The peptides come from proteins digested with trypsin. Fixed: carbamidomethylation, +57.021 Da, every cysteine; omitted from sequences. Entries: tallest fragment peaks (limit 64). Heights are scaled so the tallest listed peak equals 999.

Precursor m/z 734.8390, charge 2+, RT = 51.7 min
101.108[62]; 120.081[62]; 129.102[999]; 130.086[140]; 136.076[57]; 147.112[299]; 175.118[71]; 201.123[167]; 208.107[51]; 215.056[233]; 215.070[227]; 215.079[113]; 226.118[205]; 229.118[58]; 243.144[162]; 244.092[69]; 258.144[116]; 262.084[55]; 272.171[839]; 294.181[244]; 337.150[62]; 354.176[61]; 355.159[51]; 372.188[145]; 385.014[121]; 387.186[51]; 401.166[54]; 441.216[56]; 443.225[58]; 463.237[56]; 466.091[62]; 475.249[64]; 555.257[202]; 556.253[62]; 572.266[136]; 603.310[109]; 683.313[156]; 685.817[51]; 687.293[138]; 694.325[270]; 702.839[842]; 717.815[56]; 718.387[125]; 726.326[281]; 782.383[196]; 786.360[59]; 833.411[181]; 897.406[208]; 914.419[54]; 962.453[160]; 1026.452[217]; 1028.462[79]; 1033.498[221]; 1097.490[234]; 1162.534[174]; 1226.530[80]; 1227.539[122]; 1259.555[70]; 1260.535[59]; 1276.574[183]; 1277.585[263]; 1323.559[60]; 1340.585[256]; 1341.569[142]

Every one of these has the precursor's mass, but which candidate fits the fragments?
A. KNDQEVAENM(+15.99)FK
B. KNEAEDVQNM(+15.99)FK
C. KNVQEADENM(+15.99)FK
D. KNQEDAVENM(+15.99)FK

The answer is KNEAEDVQNM(+15.99)FK, option B.

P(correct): 99%
Peak annotations: 129.102 [y1-H2O] | 702.839 [prec-CH4SO++] | 147.112 [y1] | 726.326 [prec-NH3++] | 1277.585 [y11-CH4SO iso1] | 1340.585 [y11] | 294.181 [y2] | 1097.490 [y9] | 1033.498 [y9-CH4SO] | 1026.452 [y8] | 897.406 [y7] | 226.118 [b2-NH3] | 555.257 [y4] | 782.383 [y6] | 1276.574 [y11-CH4SO] | 833.411 [y7-CH4SO] | 1162.534 [y10-CH4SO] | 243.144 [b2] | 962.453 [y8-CH4SO] | 683.313 [y5] | 372.188 [b3] | 130.086 [y1-NH3] | 687.293 [b6] | 572.266 [b5] | 718.387 [y6-CH4SO] | 1226.530 [y10] | 1028.462 [b9] | 120.081 [imm F] | 101.108 [a1] | 354.176 [b3-H2O] | 1323.559 [y11-NH3] | 786.360 [b7] | 443.225 [b4] | 441.216 [y3] | 914.419 [b8] | 355.159 [b3-NH3]